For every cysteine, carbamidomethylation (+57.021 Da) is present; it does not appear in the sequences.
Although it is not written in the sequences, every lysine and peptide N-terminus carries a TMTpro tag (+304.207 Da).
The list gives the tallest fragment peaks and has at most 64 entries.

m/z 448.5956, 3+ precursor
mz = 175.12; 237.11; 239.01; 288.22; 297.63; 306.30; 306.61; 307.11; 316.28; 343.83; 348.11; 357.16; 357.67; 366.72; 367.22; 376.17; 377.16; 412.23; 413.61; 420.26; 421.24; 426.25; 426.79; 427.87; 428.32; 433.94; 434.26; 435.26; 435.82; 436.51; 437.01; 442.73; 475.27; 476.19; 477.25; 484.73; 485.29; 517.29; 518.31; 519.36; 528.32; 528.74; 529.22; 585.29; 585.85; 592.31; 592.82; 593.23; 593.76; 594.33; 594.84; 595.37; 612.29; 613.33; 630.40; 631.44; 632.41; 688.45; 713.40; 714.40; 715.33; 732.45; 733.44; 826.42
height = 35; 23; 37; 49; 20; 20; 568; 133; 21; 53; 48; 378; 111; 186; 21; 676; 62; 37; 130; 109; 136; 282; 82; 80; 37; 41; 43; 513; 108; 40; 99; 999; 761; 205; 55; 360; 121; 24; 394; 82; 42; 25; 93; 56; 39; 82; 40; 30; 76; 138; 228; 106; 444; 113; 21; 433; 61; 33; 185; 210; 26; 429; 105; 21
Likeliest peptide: AAALTHVSNR
Posterior probability: 99%
Formula: C51[13C]7H99N17[15N]2O17; Monoisotopic mass: 1342.7642 Da; Error: +0.6 ppm; Bonds covered: 7 of 9; Protein: Aldehyde dehydrogenase family protein (KY5_5834, A0A291QGX0); Neutral mass: 1342.765 Da; Residues whose order the peaks leave open: A1-A3
Peak labels: y1 at 175.12; y3 at 376.17; y4 at 475.27; y5 at 612.29; y5^2+ at 306.61; y6 at 713.40; y6^2+ at 357.16; y7 at 826.42; y7^2+ at 413.61; b3 at 518.31; b4 at 631.44; b5 at 732.45; b5^2+ at 366.72; b6^2+ at 435.26; b8^2+ at 528.32; b9^2+ at 585.29; y5-H2O at 594.33; b5-H2O at 714.40; b6-H2O^2+ at 426.25; y9^2+ or b7^2+ at 484.73; p-H2O^3+ at 442.73; y3 isotope at 377.16; y4 isotope at 476.19; b3 isotope at 519.36; y5 isotope at 613.33; b4 isotope at 632.41; b5-H2O isotope at 715.33; b5 isotope at 733.44

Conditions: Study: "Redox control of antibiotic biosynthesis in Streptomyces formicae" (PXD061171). This sample is of Streptomyces formicae origin. Recorded for this sample: material: whole-cell biomass; medium: SFM agar; time: 5 days growth. Digestion of the proteins employed trypsin. Fragmentation: CID; instrument: Orbitrap Eclipse. Fragments were measured at unit resolution, so match them within 0.5 m/z.